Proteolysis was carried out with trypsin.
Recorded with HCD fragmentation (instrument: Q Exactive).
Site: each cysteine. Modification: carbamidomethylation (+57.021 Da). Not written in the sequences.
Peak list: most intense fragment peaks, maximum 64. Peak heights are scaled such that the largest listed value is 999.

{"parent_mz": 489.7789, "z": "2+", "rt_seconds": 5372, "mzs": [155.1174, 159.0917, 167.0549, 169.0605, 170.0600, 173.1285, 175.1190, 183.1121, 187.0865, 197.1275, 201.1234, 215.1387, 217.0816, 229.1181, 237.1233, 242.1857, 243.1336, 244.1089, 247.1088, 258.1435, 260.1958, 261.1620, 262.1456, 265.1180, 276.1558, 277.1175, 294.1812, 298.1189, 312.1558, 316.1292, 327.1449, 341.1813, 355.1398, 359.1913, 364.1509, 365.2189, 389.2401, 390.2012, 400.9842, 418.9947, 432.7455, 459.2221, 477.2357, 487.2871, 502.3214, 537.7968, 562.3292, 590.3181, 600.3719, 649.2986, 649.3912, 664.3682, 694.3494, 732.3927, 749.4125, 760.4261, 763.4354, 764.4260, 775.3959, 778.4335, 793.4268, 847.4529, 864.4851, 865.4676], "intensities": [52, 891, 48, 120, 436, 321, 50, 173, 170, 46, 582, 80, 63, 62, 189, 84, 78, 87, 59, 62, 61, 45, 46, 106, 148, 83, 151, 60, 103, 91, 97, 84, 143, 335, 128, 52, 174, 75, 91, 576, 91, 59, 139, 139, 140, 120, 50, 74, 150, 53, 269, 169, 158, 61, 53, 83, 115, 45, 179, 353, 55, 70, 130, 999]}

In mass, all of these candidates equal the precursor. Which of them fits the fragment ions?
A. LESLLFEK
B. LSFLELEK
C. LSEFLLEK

LSEFLLEK, choice C.

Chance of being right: 99%
Explained peaks: 865.4676 y7, 201.1234 b2, 778.4335 y6, 173.1285 a2, 649.3912 y5, 389.2401 y3, 183.1121 b2-18, 276.1558 y2, 502.3214 y4, 477.2357 b4, 364.1509 internal SEF, 312.1558 b3-18, 760.4261 y6-18, 390.2012 internal EFL, 590.3181 b5, 847.4529 y7-18, 258.1435 y2-18, 459.2221 b4-18
Probably mixed in: EGWEVTYLKPDK (3+), giving 359.1913 y3, 487.2871 y4, 600.3719 y5, 763.4354 y6, 864.4851 y7